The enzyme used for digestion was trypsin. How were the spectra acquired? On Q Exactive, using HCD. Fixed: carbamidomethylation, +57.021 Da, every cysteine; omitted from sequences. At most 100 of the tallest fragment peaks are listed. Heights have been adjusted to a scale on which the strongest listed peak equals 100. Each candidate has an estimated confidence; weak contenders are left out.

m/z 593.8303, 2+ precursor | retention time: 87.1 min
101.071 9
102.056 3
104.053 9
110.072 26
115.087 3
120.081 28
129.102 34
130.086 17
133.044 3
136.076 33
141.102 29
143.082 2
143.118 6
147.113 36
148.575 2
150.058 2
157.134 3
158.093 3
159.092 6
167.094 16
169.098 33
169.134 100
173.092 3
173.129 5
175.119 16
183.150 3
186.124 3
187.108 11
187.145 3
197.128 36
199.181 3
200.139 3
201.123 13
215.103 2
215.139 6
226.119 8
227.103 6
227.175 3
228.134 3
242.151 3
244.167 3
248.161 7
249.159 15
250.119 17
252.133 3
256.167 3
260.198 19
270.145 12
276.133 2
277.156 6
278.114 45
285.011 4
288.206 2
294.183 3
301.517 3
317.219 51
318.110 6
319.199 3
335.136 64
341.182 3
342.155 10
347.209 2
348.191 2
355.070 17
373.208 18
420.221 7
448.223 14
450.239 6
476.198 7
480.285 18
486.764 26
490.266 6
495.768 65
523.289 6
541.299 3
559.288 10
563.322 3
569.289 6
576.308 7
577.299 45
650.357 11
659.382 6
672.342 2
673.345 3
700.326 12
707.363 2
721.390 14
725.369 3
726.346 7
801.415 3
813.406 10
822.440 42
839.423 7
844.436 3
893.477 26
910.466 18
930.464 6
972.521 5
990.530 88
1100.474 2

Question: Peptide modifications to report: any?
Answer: Nope.

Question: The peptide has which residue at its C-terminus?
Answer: That is lysine (K).

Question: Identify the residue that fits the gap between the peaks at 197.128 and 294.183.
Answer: Observed difference: 97.055. Matching residue: proline (P). Residue mass: 97.053.

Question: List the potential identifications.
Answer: PVPATASLMATK
Match confidence: secure

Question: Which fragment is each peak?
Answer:
104.053: immonium M
129.102: y1-H2O
130.086: y1-NH3
147.113: y1
169.134: a2
197.128: b2
248.161: y2
252.133: int PAT-H2O
270.145: int PAT
294.183: b3
319.199: y3
341.182: int PATA
347.209: b4-H2O
373.208: int TASL
450.239: y4
486.764: y10-H2O^2
495.768: y10^2
541.299: int PATASL
563.322: y5
650.357: y6
721.390: y7
822.440: y8
893.477: y9
972.521: y10-H2O
990.530: y10

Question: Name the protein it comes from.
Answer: High molecular mass nuclear antigen (O57580, Gallus gallus), residues 282 to 293.

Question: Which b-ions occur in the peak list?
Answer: b2 and b3.

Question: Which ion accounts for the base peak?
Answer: The peak at m/z 169.134 is a2: the first 2 residues (PV), charge 1+, minus CO.